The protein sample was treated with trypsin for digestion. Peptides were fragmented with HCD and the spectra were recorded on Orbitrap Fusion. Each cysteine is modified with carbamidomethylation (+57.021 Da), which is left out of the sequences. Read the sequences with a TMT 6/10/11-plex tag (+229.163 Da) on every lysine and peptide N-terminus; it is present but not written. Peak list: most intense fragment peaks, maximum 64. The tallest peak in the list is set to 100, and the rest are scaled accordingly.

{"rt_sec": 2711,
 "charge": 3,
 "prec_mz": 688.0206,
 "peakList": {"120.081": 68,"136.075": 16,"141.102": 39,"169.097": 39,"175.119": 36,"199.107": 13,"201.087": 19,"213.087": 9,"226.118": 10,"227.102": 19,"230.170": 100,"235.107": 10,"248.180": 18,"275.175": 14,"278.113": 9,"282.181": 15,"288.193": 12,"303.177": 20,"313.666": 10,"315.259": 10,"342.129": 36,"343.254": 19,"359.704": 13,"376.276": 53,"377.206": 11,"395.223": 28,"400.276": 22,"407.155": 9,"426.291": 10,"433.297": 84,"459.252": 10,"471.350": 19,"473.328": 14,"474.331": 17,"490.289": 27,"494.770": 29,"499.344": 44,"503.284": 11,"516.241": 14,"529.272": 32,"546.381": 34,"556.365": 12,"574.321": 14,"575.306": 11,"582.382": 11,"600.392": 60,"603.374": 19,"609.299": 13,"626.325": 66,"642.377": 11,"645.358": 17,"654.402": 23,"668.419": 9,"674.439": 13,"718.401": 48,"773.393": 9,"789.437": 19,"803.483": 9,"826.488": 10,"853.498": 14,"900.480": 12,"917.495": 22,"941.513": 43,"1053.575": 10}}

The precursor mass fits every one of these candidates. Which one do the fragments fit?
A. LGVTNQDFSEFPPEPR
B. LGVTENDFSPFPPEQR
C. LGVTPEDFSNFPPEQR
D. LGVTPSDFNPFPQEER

Answer: C
The b and y ion matches total 5 for A, 10 for B, 12 for C and 5 for D.

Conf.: 99%
Interpreted peaks:
  120.081 imm. F
  175.119 y1
  230.170 tag ion
  303.177 y2
  313.666 y5(2+)
  315.259 a1
  342.129 int. PED
  343.254 b1
  400.276 b2
  471.350 a3
  499.344 b3
  529.272 y4
  582.382 b4-18
  600.392 b4
  609.299 y5-17
  626.325 y5
  773.393 y6
  826.488 b6
  941.513 b7
Probably mixed in: M[Oxidation]LIDAQAEAAEQLGK, charge 3, m/z 688.05; its peaks: y1 376.276, y2 433.297, b2 490.289, y3 546.381, b3 603.374, y4 674.439, b4 718.401, b5 789.437, y5 803.483, b6 917.495